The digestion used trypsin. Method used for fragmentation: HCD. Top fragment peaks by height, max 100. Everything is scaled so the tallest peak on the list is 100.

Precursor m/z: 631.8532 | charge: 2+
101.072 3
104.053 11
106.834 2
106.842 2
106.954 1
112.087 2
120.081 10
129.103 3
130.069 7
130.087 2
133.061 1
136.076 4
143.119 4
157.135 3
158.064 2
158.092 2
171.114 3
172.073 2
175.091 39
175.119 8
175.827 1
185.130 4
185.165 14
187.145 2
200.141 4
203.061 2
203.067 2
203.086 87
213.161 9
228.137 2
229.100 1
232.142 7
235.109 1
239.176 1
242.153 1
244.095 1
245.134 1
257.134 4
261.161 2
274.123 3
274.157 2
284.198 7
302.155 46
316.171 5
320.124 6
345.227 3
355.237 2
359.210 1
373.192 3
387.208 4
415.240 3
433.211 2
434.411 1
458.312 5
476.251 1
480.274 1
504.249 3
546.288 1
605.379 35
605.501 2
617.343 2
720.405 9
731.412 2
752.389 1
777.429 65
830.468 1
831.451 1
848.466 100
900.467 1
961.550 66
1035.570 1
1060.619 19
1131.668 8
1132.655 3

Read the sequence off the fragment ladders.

From precursor m/z 631.8532 and charge 2+, the neutral mass comes to 1261.692 Da.

From a start of water plus a proton (19.018), the y ions read from the C-terminal end:
y1 175.119: +156.101 = R
y2 232.142: +57.023 = G
y3 345.227: +113.085 = L/I
y4 458.312: +113.085 = L/I
y5 605.379: +147.067 = F
y6 720.405: +115.026 = D
y7 777.429: +57.024 = G
y8 848.466: +71.037 = A
y9 961.550: +113.084 = L/I
y10 1060.619: +99.069 = V
y11 1131.668: +71.049 = A
From the final y ion to the whole peptide (MH+): 131.03 = M

b fragments, read from the N-terminus, starting with one proton (1.007):
b2 203.086: +202.079 = a gap, perhaps A + M, or C + V, or D + S, or T + T
b3 302.155: +99.069 = V
b4 415.240: +113.085 = L/I

Peptide matched to the spectrum: MAVLAGDFLLGR, computed mass 1261.685 Da. Telling L from I takes more than these masses.

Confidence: firm, 99%
Ions assigned:
104.053	imm(M)
112.087	imm(R-NH3)
120.081	imm(F)
143.119	int AV-CO
157.135	int LA-CO
158.092	y1-NH3
171.114	int AV
175.091	a2
175.119	y1
185.130	int LA
185.165	int VL-CO
203.086	b2
213.161	int VL
232.142	y2
242.153	int LAG
244.095	int AGD
261.161	int FL
274.157	a3
284.198	int AVL
302.155	b3
320.124	int GDF
345.227	y3
355.237	int AVLA
415.240	b4
433.211	int GDFL
458.312	y4
605.379	y5
720.405	y6
777.429	y7
848.466	y8
900.467	b9-H2O
961.550	y9
1060.619	y10
1131.668	y11